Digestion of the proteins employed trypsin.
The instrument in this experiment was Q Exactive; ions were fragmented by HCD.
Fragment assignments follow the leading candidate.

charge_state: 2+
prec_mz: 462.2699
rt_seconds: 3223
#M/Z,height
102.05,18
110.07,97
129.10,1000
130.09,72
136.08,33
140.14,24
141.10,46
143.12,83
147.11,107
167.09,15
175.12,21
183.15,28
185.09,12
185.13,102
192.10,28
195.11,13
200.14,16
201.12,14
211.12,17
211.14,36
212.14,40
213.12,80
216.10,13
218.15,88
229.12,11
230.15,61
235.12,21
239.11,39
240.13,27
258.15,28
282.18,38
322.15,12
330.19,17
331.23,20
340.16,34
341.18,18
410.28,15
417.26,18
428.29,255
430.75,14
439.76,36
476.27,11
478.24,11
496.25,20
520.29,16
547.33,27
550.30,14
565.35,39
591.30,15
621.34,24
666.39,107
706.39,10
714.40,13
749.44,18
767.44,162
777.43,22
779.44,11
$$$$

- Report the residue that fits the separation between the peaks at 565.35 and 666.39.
  Between the peaks lies a gap of 101.04, matching threonine (T), for which the residue mass is 101.05.

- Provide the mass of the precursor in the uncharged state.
  With 1.00728 as the proton mass, (m/z − 1.00728) × 2 = 922.525 Da.

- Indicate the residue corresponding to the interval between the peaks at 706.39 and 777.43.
  Gap: 71.04 | Match: alanine (A) | Residue mass: 71.04

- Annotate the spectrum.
  - Imm-H, 110.07
- a1, 129.10
- y1-17, 130.09
- y1, 147.11
- PL-28 internal, 183.15
- LA internal, 185.13
- y2-18, 200.14
- y2-17, 201.12
- TH-28 internal, 211.12
- PL internal, 211.14
- y2, 218.15
- a2, 230.15
- HP internal, 235.12
- TH internal, 239.11
- b2-18, 240.13
- b2, 258.15
- PLA internal, 282.18
- TTH-18 internal, 322.15
- y3, 331.23
- TTH internal, 340.16
- b3-18, 341.18
- y4-18, 410.28
- y4, 428.29
- b4-18, 478.24
- b4, 496.25
- y5, 565.35
- y6, 666.39
- b6, 706.39
- y7-18, 749.44
- y7, 767.44
- b7, 777.43

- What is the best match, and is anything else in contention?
  (cam)-VTTHPLAK (strong, 90%)

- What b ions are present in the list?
  b2, b4, b6 and b7.

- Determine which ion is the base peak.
  m/z 129.10 corresponds to a1, i.e. the first residue (V), charge 1+, minus CO.

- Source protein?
  Parkinson disease protein 7 (PARK7, Q99497), residues 123 to 130.